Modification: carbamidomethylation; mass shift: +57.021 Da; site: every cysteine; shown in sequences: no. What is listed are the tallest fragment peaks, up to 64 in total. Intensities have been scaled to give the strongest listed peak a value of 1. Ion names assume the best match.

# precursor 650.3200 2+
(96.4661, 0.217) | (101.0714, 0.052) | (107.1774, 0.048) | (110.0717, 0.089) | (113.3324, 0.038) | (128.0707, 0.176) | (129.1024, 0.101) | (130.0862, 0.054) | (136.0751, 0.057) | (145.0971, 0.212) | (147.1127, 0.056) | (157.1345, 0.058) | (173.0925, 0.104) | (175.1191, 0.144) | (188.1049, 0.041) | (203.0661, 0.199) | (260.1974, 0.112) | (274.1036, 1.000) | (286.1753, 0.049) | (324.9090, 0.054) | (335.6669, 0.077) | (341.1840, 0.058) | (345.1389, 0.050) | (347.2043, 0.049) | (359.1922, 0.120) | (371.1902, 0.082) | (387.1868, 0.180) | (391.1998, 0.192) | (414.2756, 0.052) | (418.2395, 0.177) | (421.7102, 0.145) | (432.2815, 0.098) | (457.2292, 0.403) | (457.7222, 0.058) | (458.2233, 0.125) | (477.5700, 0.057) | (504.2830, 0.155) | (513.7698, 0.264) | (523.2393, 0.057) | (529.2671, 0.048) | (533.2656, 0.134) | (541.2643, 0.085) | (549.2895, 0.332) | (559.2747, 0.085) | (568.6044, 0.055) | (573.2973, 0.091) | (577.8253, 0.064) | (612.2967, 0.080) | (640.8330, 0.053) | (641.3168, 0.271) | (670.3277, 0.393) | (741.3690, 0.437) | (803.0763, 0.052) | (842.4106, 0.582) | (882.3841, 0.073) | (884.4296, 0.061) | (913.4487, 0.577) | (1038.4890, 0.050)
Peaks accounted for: Imm-H = 110.0717, internal AT-CO = 145.0971, internal AT = 173.0925, y1 = 175.1191, b2 = 203.0661, b3 = 274.1036, internal LAT = 286.1753, y6^2+ = 335.6669, y3 = 347.2043, a4 = 359.1922, y7^2+ = 371.1902, b4 = 387.1868, y4 = 418.2395, y8^2+ = 421.7102, y9^2+ = 457.2292, b5 = 458.2233, y10^2+ = 513.7698, y5 = 533.2656, b6-H2O = 541.2643, y11^2+ = 549.2895, b6 = 559.2747, b7-H2O = 612.2967, p-H2O^2+ = 641.3168, y6 = 670.3277, y7 = 741.3690, y8 = 842.4106, y9 = 913.4487
First choice: SDALATAHDATAR
ID confidence: 99%
Other contenders: n/a
Error: +3.0 ppm; Matched intensity: 73%; Cleavages seen: 10 of 12; Protein match: Elongation factor Ts, mitochondrial (WBGene00115191, A0A2A6C1E5); Protein positions: 830-842; Species: Pristionchus pacificus; Measured neutral mass: 1298.625 Da; Order not shown by the fragments: S1-D2, T11-A12

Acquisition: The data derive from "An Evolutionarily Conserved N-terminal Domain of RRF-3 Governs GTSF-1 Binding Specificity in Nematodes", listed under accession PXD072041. Species in the dataset: Caenorhabditis briggsae and Pristionchus pacificus. Conditions of this sample: material: whole animals (gravid adults); genotype: wild type; treatment: IgG control (rabbit IgG); time: adult; extract: immunoprecipitation. Proteins were cut into peptides with trypsin. Acquisition details: instrument Q Exactive Plus, fragmentation HCD.